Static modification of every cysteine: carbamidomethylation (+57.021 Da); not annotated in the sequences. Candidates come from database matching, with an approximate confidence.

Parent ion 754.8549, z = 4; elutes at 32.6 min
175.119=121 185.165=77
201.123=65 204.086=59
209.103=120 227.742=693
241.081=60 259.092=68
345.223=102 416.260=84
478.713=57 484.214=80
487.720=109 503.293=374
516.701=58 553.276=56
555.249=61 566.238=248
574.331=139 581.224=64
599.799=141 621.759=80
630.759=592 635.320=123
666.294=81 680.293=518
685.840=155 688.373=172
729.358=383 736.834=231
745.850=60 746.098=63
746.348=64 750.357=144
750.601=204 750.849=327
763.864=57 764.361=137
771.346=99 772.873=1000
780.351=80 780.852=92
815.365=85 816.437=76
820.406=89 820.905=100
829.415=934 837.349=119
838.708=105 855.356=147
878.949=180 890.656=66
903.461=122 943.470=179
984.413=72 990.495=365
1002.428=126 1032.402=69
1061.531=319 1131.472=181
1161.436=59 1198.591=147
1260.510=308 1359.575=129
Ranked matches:
#1 VGGTN(+0.98)HSGGSFEEVLSSTAHASSQNASAGIR (0.85)
Mods: deamidation on N5
Molecular formula: C123H194N40O49
Theoretical neutral mass: 3015.3918 Da
Matched intensity: 84%
Observed mass: 3015.390 Da
Order taken from the database: V1-G9, G29-I30
Annotated peaks:
175.12	y1
201.12	LS internal
209.10	AH internal
241.08	EE-H2O internal
259.09	EE internal
345.22	y3
416.26	y4
503.29	y5
553.28	y17+++
566.24	b12++
574.33	y6
599.80	y12++
621.76	b13-H2O++
630.76	b13++
635.32	y13++
680.29	b14++
685.84	y14++
688.37	y7
729.36	y15++
736.83	b15++
750.36	y22+++
750.60	p-NH3++++
750.85	p-NH3++++ 13C
763.86	y16-H2O++
764.36	y16-NH3++
771.35	b16-H2O++
772.87	y16++
780.35	b16++
780.85	b16++ 13C
816.44	y8
820.41	y17-H2O++
820.91	y17-NH3++
829.42	y17++
837.35	b10-H2O
838.71	b26+++
855.36	b10
878.95	y18++
903.46	y9
943.47	y19++
984.41	b11-H2O
990.50	y10
1002.43	b11
1061.53	y11
1131.47	b12
1198.59	y12
1260.51	b13
1359.58	b14

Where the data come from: The protease used was trypsin. The data were collected using HCD fragmentation.